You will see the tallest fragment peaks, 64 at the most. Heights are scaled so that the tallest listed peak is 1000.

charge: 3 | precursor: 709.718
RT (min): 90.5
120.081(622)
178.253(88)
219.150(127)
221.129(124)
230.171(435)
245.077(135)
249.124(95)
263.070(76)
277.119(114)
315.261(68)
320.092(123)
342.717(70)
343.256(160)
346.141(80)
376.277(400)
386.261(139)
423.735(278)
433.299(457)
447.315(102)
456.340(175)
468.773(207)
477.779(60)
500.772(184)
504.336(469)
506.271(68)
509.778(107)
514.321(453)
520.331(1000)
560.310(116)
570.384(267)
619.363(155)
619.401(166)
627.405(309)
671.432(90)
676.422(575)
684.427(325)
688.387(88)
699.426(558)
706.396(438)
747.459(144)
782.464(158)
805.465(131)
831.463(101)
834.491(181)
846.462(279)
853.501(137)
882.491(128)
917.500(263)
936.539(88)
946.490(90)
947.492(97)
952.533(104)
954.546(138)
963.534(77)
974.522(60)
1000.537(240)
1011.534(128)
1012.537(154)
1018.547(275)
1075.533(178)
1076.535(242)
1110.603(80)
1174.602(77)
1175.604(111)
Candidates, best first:
* [+229.1629]-GVQLGM[+15.9949]DEVFVSDGAK[+229.1629] at M+1	99%
Explained intensity: 43% | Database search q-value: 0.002 | Neutral mass: 2126.132 Da (M+1 peak)
Fragment annotation: {"120.081": "immonium F", "230.171": "whole tag", "320.092": "int. GM[+15.9949]D", "376.277": "y(1)", "386.261": "b(2)", "447.315": "y(2)", "504.336": "y(3)", "514.321": "b(3)", "619.363": "y(4)", "627.405": "b(4)", "684.427": "b(5)", "688.387": "y(5)-H2O", "706.396": "y(5)", "805.465": "y(6)", "831.463": "b(6)", "882.491": "b(7)-CH4SO", "946.490": "b(7)", "947.492": "b(7) iso1", "952.533": "y(7)", "1011.534": "b(8)-CH4SO", "1012.537": "b(8)-CH4SO iso1", "1075.533": "b(8)", "1076.535": "b(8) iso1", "1110.603": "b(9)-CH4SO", "1174.602": "b(9)", "1175.604": "b(9) iso1"}

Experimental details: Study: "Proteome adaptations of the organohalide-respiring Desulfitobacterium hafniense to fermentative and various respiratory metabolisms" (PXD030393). Sample source (organism): Desulfitobacterium hafniense DCB-2. Conditions of this sample: strain: DCB-2; material: cells; extract: OFF-Gel peptide fraction; fraction: 01. The protease used was trypsin. The instrument was Orbitrap Fusion Lumos, and the fragmentation method was HCD.